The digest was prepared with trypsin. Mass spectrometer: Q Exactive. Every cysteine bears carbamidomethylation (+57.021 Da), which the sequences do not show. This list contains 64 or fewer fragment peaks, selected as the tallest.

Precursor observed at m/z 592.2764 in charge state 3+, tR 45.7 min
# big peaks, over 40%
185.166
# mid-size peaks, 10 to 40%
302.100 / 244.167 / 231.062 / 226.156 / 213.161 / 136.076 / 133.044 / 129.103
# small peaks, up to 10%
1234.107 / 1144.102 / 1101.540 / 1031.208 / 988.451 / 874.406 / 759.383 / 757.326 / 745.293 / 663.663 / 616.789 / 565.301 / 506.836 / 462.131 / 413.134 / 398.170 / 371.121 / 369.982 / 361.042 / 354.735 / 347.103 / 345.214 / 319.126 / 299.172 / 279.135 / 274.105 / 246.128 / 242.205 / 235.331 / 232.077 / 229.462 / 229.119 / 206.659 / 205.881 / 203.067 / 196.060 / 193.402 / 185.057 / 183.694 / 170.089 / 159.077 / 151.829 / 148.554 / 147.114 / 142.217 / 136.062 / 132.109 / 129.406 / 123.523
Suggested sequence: VIDDACLNDGHGYTPK (prob. 0.99)
Mods: only the fixed ones
Precursor mass error: +4.6 ppm
Matched intensity: 77%
Bonds covered: 9 of 15
Residues whose order the peaks leave open: V1-I2, D3-C6, G10-H11, G12-Y13
Annotation: 129.103 is y1-H2O, 133.044 is imm(C(cam)), 136.076 is imm(Y), 147.114 is y1, 185.166 is a2, 203.067 is internal DD-CO, 213.161 is b2, 226.156 is y2-H2O, 229.119 is internal ID, 231.062 is internal DD, 232.077 is internal AC, 244.167 is y2, 246.128 is y4-NH3^2, 302.100 is internal DDA, 345.214 is y3, 347.103 is internal DAC, 462.131 is internal DDAC, 565.301 is y5, 757.326 is b14-H2O^2, 759.383 is y7, 874.406 is y8, 988.451 is y9, 1101.540 is y10